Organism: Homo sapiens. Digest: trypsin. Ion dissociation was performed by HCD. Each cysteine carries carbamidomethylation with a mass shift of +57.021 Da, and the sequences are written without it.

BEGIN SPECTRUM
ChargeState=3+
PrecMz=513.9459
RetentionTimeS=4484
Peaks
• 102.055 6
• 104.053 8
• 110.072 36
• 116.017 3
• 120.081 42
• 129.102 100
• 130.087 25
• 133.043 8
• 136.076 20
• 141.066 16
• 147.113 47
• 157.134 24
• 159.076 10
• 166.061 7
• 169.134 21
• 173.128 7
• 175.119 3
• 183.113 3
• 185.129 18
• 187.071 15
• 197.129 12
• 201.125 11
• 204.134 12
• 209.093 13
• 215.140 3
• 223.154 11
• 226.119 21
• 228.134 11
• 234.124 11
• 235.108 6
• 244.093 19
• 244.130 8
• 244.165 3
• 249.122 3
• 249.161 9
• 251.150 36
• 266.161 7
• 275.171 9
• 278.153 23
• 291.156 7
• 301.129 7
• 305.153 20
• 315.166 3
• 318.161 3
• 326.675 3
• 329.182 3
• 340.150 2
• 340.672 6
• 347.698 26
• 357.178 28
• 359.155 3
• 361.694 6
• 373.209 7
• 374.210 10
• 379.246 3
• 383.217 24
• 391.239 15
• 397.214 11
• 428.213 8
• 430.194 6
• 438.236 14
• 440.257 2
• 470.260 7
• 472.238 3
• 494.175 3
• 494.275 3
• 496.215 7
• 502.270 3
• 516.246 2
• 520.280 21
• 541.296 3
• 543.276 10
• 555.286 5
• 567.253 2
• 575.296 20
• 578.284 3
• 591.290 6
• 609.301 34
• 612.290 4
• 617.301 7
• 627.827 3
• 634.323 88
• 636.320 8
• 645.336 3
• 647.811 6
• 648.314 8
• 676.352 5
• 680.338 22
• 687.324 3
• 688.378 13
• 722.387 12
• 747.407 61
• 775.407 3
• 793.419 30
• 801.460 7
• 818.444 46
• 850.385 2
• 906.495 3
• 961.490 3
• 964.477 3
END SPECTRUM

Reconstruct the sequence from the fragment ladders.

The precursor at m/z 513.9459 with charge 3+ has a neutral mass of 1538.816 Da.

y series, read from the C-terminus, starting from water plus a proton (19.018):
y1 147.113: +128.095 = K
y2 278.153: +131.040 = M
y3 391.239: +113.086 = L/I
y4 520.280: +129.041 = E
y5 634.323: +114.043 = N
y6 747.407: +113.084 = L/I
y7 818.444: +71.037 = A
Between the last y ion and the whole peptide (MH+): 721.38 = a gap of unknown composition

In the b series, reading runs from the N-terminus and begins at a proton (1.007):
b2 251.150: +250.143 = a gap, perhaps H + L/I
b3 379.246: +128.096 = K
b4 494.275: +115.029 = tentatively D
b5 609.301: +115.026 = D
b6 722.387: +113.086 = L/I
b7 793.419: +71.032 = A
b8 906.495: +113.076 = L/I

From these steps alone: <gap 250.143>K<gap 115.029>DLALNELMK. Leu and Ile weigh the same, so both are written L.

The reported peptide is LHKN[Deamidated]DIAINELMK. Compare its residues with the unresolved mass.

The gap of 250.143 is LH, calculated 250.143.
The gap of 115.029 is N[Deamidated], calculated 115.027.
Calculated mass 1538.813 Da; observed 1538.816 Da.

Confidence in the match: 99%
Fragment assignments: 129.10 y1-H2O | 634.32 y5 | 747.41 y6 | 147.11 y1 | 818.44 y7 | 110.07 imm H | 251.15 b2 | 609.30 b5 | 793.42 b7 | 357.18 internal INE | 130.09 y1-NH3 | 157.13 internal IA-CO | 278.15 y2 | 520.28 y4 | 575.30 b10²⁺ | 305.15 b5²⁺ | 244.09 internal NE | 185.13 internal IA | 391.24 y3 | 722.39 b6 | 397.21 b7²⁺ | 228.13 internal IN | 223.15 a2 | 374.21 y6²⁺ | 244.13 internal KN[Deamidated] | 428.21 internal AINE | 104.05 imm M | 470.26 internal INEL | 266.16 internal HK | 496.22 internal HKN[Deamidated]D | 617.30 y5-NH3 | 102.06 imm E | 591.29 b5-H2O | 361.69 b6²⁺ | 472.24 internal KN[Deamidated]DI | 645.34 y11²⁺ | 379.25 b3 | 775.41 b7-H2O | 494.28 b4 | 906.50 b8 | 359.16 internal KN[Deamidated]D | 502.27 y4-H2O